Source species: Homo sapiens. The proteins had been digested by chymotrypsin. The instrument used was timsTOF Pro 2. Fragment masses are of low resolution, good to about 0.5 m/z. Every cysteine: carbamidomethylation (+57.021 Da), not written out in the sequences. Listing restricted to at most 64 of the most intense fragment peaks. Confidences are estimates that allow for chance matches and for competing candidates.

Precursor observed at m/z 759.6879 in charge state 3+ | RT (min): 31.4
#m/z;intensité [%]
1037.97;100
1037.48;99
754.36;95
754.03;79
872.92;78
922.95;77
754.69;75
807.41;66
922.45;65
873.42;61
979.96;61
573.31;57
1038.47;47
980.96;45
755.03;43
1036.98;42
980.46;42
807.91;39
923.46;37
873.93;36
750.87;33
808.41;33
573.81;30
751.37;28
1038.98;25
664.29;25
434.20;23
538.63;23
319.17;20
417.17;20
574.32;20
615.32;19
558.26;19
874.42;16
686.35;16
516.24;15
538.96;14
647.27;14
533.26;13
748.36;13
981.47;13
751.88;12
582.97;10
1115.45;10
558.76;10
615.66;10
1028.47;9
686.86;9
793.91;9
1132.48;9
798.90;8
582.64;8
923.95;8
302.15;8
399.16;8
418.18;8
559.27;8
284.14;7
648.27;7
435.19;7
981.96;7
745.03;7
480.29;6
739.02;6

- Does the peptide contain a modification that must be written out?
  No reportable modification.

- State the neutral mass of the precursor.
  The expression (m/z − 1.00728) × 3 evaluates to 2276.042 Da.

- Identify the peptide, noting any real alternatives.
  RKLNFNGEGEPEELMVDNW 99%

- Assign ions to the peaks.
  302.15  y2-NH3
319.17  y2
417.17  y3-NH3
418.18  y3-NH3 isotope
434.20  y3
435.19  y3 isotope
480.29  b8²⁺
516.24  y4-NH3
533.26  y4
538.96  b14³⁺
573.31  b10²⁺
582.64  b15³⁺
615.66  b16³⁺
647.27  y5-NH3
648.27  y5-NH3 isotope
664.29  y5
686.35  b12²⁺
750.87  b13²⁺
754.03  precursor-H2O³⁺
807.41  b14²⁺
872.92  b15²⁺
922.45  b16²⁺
979.96  b17²⁺
1037.48  b18²⁺
1115.45  y9-NH3
1132.48  y9